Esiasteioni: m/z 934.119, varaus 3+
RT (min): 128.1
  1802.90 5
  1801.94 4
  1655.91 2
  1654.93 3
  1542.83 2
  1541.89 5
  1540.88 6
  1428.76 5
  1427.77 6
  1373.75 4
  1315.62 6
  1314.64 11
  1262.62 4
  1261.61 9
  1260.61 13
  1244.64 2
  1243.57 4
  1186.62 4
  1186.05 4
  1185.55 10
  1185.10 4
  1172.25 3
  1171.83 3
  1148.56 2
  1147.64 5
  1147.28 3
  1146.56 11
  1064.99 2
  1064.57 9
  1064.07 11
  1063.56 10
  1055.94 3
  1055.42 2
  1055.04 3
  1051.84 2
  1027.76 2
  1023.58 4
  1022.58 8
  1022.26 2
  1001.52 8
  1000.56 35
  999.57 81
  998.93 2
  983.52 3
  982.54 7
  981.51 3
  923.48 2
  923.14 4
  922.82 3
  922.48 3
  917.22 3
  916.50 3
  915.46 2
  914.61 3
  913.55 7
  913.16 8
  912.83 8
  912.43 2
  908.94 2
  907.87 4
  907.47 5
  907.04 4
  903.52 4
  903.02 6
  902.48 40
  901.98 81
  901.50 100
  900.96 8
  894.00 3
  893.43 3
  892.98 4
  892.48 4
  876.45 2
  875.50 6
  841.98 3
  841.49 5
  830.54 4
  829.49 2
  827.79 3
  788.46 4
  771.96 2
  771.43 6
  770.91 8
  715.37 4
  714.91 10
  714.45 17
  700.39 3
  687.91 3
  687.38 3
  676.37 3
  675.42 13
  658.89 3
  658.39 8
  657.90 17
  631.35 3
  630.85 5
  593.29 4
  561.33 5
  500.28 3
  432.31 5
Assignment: (itraq8)-EQQNAFYEILNM(ox)PNLNEEQR
Confidence: 0.99
Modified residues: an iTRAQ 8-plex tag on the N-terminus and oxidation on M12
Elemental formula: C113[13C]7H186N33[15N]O41S
Matched intensity: 60%
Bonds covered: 13 of 19
From protein: Immunoglobulin G-binding protein A (spa, P38507)
Protein positions: 161-180
Precursor neutral mass: 2799.335 Da
Stretches of unproven order: E1-A5, E18-R20
What each peak is: 901.50 is b12++, 999.57 is y8+, 902.48 is y7+, 1000.56 is y8+ M+1, 714.45 is b9++, 657.90 is b8++, 1260.61 is y10+, 675.42 is y5+, 1146.56 is y9+, 1314.64 is b8+, 1185.55 is b7+, 1063.56 is b15++, 1261.61 is y10+ M+1, 770.91 is b10++, 1022.58 is b6+, 982.54 is y8-NH3+, 1540.88 is b10+, 875.50 is b5+, 1427.77 is b9+, 1315.62 is b8+ M+1, 630.85 is y10++, 432.31 is y3+, 561.33 is y4+, 1541.89 is b10+ M+1, 1428.76 is b9+ M+1, 1802.90 is b12+ M+1, 1023.58 is b6+ M+1, 1801.94 is b12+, 1185.10 is b17++, 788.46 is y6+, 1373.75 is y11+, 676.37 is y5+ M+1, 981.51 is y8-H2O+, 1654.93 is b11+, 687.38 is y11++, 983.52 is y8-NH3+ M+1, 1655.91 is b11+ M+1, 876.45 is b5+ M+1

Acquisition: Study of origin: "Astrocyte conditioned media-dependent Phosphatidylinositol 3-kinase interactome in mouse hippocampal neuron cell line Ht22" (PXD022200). The sample was taken from Mus musculus. Sample details: strain: Ht22; material: cells; extract: PI3K p85 immunoprecipitate; mixed channels: astrocyte conditioned media x3, cell-free media x3, blocking-peptide negative control. The digestion used trypsin. Recorded with CID fragmentation (instrument: Orbitrap Fusion). Fragments were measured at unit resolution, so match them within 0.5 m/z.